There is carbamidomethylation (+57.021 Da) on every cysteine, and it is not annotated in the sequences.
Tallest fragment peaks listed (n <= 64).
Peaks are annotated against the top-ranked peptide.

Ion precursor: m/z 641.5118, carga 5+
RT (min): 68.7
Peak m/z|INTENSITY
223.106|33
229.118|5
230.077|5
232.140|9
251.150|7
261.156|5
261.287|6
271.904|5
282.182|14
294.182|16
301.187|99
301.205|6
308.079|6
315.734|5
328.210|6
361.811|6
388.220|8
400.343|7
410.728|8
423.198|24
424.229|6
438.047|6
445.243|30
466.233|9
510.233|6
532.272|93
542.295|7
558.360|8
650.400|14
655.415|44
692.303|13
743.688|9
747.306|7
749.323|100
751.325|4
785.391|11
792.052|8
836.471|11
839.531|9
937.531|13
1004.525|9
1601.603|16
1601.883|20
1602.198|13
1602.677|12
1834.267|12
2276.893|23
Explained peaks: 301.187 y_3 +PGK, 388.220 y_4 +S, 445.243 y_5 +G, 532.272 y_6 +S, 692.303 y_7 +C, 749.323 y_8 +G, 466.233 b_4, 743.688 b_19^3, 423.198 y_9-NH3^2, 223.106 a_2, 229.118 DI internal, 251.150 IH internal
What it could be:
#1 SYKSETEFHDINEIIHLGDIIGCSGSPGK	0.90
Mods: only the fixed ones | Protein's organism: Schistosoma mansoni | Measured neutral mass: 3202.523 Da | Order not fixed by the main ion series: S1-S4, E5-D19, P27-K29

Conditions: Derived from Schistosoma mansoni. Experimental condition: material: esophageal fragment; time: adult, 45 days after mouse infection. The protease used was trypsin.